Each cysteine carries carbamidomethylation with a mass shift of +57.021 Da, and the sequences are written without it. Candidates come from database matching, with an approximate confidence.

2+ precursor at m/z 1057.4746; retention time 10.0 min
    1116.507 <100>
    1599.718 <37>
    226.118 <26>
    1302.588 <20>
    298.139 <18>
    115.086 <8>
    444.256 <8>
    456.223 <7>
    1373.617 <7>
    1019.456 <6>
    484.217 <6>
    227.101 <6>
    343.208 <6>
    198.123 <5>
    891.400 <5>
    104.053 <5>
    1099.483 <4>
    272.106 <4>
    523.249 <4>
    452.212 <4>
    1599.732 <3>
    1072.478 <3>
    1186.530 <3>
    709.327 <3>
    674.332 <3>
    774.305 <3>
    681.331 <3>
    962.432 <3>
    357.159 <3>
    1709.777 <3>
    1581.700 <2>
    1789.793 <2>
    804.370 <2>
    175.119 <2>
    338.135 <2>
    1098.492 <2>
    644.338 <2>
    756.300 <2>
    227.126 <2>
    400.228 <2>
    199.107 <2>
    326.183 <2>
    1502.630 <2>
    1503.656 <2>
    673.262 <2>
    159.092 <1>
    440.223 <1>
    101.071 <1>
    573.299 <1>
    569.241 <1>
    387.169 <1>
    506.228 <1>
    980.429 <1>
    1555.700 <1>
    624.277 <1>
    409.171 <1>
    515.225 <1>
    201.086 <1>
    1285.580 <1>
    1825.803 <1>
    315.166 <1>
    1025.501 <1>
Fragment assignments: [(175.119, "y1"), (343.208, "y3"), (444.256, "y4"), (573.299, "y5"), (644.338, "y6"), (804.370, "y7"), (891.400, "y8"), (962.432, "y9"), (1019.456, "y10"), (1116.507, "y11"), (1302.588, "y12"), (1373.617, "y13"), (1599.718, "y15"), (387.169, "b4"), (515.225, "b5"), (326.183, "y3-NH3"), (1098.492, "y11-H2O"), (1099.483, "y11-NH3"), (1581.700, "y15-H2O"), (1709.777, "y16-H2O"), (272.106, "b3-H2O"), (980.429, "b9-H2O"), (198.123, "internal PQ-CO"), (199.107, "internal TP"), (201.086, "internal EA"), (226.118, "internal PQ"), (227.101, "internal PE"), (298.139, "internal PEA"), (357.159, "internal MPQ"), (452.212, "internal PQPE"), (484.217, "internal PEAW"), (523.249, "internal PQPEA"), (709.327, "internal PQPEAW"), (101.071, "Imm-Q"), (104.053, "Imm-M"), (159.092, "Imm-W")]
Shortlist:
#1 GTMPQPEAWPGASCAETPAR - secure
Formula: C89H136N26O30S2 | Monoisotopic mass: 2112.9357 Da | Matched intensity: 84% | Cleavages seen: 14 of 19 | Measured neutral mass: 2112.935 Da | Order taken from the database: G1-P4, P6-E7, P18-A19

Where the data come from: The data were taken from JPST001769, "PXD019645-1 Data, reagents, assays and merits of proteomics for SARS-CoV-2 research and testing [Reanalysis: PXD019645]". Digestion: trypsin. What were the spectra measured on? Orbitrap Fusion Lumos.